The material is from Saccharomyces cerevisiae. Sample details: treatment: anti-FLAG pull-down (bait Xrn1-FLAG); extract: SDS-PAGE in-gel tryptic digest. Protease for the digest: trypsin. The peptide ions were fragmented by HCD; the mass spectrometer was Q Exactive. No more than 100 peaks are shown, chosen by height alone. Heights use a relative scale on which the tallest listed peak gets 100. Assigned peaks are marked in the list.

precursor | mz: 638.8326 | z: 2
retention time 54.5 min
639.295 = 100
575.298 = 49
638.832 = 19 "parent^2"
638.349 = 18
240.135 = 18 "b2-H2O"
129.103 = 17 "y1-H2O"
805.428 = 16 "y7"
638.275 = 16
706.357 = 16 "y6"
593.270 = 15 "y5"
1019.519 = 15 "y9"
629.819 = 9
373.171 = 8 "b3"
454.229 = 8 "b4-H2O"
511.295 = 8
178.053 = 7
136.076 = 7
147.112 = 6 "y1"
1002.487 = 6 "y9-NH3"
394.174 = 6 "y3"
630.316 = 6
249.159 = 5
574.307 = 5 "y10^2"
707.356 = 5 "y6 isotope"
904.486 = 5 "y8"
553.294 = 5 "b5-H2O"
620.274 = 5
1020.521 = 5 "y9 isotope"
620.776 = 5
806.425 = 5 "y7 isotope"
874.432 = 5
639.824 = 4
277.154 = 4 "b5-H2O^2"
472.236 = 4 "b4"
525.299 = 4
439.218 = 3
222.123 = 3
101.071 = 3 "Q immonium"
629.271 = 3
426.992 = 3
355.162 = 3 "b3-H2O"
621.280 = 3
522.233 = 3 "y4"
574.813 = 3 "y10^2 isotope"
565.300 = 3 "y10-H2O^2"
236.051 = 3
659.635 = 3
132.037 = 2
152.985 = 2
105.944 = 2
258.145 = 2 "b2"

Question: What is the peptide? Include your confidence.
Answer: EKDVVLAQSC(cam)K
Match probability: 0.99
Competing matches: -

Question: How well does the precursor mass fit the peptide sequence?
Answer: With a calculated m/z of 638.8319, the error comes to +1.1 ppm.

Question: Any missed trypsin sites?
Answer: No cut occurred after K2, so the count is 1.

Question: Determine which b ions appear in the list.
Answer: b2, b3 and b4.

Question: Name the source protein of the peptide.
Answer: Translation initiation factor eIF2B subunit epsilon (GCD6, P32501), residues 328 to 338.